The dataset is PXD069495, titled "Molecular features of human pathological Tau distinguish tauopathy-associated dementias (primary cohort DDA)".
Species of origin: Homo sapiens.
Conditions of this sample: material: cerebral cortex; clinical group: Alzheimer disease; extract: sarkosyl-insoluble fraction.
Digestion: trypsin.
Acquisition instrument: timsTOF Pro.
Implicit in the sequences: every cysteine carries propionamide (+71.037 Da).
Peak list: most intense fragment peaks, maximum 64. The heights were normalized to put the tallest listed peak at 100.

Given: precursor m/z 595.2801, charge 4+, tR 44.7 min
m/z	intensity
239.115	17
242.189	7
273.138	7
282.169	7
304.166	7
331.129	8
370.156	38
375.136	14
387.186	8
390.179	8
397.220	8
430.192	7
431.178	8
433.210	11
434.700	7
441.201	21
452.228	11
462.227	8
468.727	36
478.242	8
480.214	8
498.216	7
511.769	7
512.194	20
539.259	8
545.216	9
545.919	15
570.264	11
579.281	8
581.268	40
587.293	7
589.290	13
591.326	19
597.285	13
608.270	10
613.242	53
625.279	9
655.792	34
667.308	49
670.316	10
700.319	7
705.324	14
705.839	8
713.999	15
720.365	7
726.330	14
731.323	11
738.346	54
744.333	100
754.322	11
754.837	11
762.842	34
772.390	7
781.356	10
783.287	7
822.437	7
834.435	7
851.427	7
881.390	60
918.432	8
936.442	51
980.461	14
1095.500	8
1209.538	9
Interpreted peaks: 452.228 (y3), 581.268 (y4), 744.333 (y5), 881.390 (y6), 441.201 (y6++), 980.461 (y7), 1095.500 (y8), 1209.538 (y9), 655.792 (y10++), 705.324 (y11++), 762.842 (y12++), 589.290 (y14+++), 670.316 (y16+++), 713.999 (y17+++), 239.115 (b2), 370.156 (b3), 498.216 (b4), 613.242 (b5), 726.330 (b6), 754.322 (y12-NH3++), 242.189 (int. LK), 331.129 (int. TNN[+0.9840]), 375.136 (int. MQD), 430.192 (int. DVTN), 512.194 (int. HMQD)
Sequences that fit:
1) THMQDLKDVTNN[+0.9840]VHYENYR (0.75)
2) THMQDLKDVTN[+0.9840]NVHYENYR (0.25)
Observed mass: 2377.091 Da